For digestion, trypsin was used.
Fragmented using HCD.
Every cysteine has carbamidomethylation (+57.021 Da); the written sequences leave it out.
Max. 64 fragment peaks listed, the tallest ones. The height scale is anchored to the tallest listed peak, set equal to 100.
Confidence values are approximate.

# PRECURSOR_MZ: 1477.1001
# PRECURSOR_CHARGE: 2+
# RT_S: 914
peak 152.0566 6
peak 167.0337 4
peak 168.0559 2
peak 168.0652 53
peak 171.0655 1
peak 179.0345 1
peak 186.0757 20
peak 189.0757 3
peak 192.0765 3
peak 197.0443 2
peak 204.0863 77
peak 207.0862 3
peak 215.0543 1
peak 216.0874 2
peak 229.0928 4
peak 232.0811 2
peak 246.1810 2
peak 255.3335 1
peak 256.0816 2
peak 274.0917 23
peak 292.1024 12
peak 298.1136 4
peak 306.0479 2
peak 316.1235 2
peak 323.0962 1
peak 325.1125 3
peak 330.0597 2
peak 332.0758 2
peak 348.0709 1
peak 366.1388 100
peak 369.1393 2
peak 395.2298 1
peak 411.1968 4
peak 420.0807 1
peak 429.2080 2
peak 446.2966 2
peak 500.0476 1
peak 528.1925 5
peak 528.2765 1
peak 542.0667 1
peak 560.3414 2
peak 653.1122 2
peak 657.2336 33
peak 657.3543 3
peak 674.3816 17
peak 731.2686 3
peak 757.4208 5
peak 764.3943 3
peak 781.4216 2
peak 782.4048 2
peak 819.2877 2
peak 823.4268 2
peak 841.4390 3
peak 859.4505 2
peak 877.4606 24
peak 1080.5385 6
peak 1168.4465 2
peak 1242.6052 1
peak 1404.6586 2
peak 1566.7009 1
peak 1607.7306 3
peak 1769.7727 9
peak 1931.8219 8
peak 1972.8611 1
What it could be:
* GGN[+2278.8092]LSVK [fairly high, 90%]
Formula: C115H193N15O73; Mass error: +0.2 ppm; Explained intensity: 77%; Bonds covered: 4 of 6; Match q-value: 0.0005; Measured neutral mass: 2952.186 Da
Peak identities: y2 at 246.1810; y4 at 446.2966; y5 at 560.3414; b3 at 229.0928; b5 at 429.2080; b6 at 528.2765; b5-H2O at 411.1968; ox HexNAc-2H2O at 168.0652; ox HexNAc-H2O at 186.0757; ox HexNAc at 204.0863; ox NeuAc-H2O at 274.0917; ox NeuAc at 292.1024; ox HexHexNAc at 366.1388; ox Hex2HexNAc at 528.1925; ox HexHexNAcNeuAc at 657.2336; Y0 at 674.3816; Y1 at 877.4606; Y2 at 1080.5385; Y5 at 1566.7009